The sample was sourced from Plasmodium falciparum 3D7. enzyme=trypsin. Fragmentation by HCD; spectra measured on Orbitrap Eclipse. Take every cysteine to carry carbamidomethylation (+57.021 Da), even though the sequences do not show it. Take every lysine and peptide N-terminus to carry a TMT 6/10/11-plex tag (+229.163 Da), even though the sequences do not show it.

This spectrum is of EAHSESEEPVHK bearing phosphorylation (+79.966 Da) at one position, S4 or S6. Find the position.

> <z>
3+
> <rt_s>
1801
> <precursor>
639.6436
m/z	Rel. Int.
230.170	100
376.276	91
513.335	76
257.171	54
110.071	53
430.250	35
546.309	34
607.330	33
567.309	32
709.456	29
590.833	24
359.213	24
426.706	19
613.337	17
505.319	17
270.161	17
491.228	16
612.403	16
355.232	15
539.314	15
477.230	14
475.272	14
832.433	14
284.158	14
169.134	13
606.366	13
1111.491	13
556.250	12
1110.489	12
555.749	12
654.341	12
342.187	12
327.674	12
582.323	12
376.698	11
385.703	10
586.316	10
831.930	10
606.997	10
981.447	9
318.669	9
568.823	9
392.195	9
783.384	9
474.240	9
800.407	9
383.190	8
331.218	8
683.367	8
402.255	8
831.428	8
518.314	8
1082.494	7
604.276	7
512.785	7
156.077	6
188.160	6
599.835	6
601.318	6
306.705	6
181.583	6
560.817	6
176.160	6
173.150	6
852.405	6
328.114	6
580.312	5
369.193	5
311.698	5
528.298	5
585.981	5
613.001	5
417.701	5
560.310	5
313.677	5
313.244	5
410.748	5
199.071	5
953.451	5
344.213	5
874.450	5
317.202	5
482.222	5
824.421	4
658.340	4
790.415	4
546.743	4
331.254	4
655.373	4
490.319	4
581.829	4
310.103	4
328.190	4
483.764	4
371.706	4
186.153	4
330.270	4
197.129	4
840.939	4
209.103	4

Putting the modification on S6 matches b4^2+ at 327.674, b5^2+ at 392.195 and b4 at 654.341; putting it on S4 does not. It is on S6, making the peptide EAHSES(+79.97)EEPVHK.

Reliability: 0.98
What each peak is: 110.07 [imm(H)] | 169.13 [int(PV-CO)] | 197.13 [int(PV)] | 209.10 [int(AH)] | 230.17 [tag ion] | 257.17 [y2^2+] | 284.16 [b3^2+] | 306.71 [y3^2+] | 318.67 [b4-H2O^2+] | 327.67 [b4^2+] | 331.22 [a1] | 355.23 [y4^2+] | 359.21 [b1] | 376.28 [y1] | 383.19 [b5-H2O^2+] | 392.20 [b5^2+] | 402.26 [a2] | 410.75 [y5-H2O^2+] | 426.71 [b6-H3PO4^2+] | 430.25 [b2] | 475.27 [y6-H2O^2+] | 491.23 [b7-H3PO4^2+] | 513.34 [y2] | 539.31 [a3] | 555.75 [b8-H3PO4^2+] | 556.25 [b8-H3PO4^2+ isotope] | 567.31 [b3] | 604.28 [b9-H3PO4^2+] | 612.40 [y3] | 654.34 [b4] | 709.46 [y4] | 783.38 [b5] | 852.41 [b6-H3PO4] | 981.45 [b7-H3PO4] | 1110.49 [b8-H3PO4] | 1111.49 [b8-H3PO4 isotope]